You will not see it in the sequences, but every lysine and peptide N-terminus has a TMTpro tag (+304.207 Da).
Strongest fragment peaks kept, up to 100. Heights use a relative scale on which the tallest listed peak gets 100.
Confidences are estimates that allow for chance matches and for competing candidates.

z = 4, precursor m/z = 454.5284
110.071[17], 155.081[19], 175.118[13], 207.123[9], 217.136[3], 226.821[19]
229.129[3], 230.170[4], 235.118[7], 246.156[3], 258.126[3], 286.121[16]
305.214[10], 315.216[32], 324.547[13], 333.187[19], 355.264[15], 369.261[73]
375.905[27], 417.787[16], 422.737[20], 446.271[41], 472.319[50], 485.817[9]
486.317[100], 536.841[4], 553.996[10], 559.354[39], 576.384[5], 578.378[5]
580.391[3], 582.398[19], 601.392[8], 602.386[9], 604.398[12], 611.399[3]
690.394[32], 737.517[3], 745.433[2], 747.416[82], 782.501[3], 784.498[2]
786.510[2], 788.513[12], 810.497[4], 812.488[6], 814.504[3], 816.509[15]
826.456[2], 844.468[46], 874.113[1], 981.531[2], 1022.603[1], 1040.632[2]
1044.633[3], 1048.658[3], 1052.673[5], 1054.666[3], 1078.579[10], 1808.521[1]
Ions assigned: 175.118 y1 +R, 246.156 y2 +A, 333.187 y3 +S, 446.271 y4 +L, 559.354 y5 +L, 690.394 y6 +M, 747.416 y7 +G, 844.468 y8 +P, 422.737 y8^2+, 981.531 y9 +H, 1078.579 y10 +P, 737.517 b1 +K, 369.261 b1^2+, 417.787 b2^2+ +P, 486.317 b3^2+ +H, 324.547 b3^3+, 375.905 b5^3+ +PG, 229.129 y2-NH3, 826.456 y8-H2O, 155.081 internal-PG, 207.123 internal-PH-CO, 235.118 internal-PH, 286.121 internal-PGM, 110.071 imm H, 305.214 cleaved tag
Interpretation: KPHPGMLLSAR
Match confidence: 0.85
Runners-up: KPHPGMLISAR - 0.10
The I/L forms fit the peaks equally well.
Chemical formula: C69[13C]14H141N19[15N]4O19S
Calculated monoisotopic mass: 1814.0846 Da
Precursor error: -0.1 ppm
Observed mass: 1814.084 Da
Stretches of unproven order: none

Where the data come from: Proteolysis: trypsin. Instrument for these spectra: Orbitrap Fusion Lumos.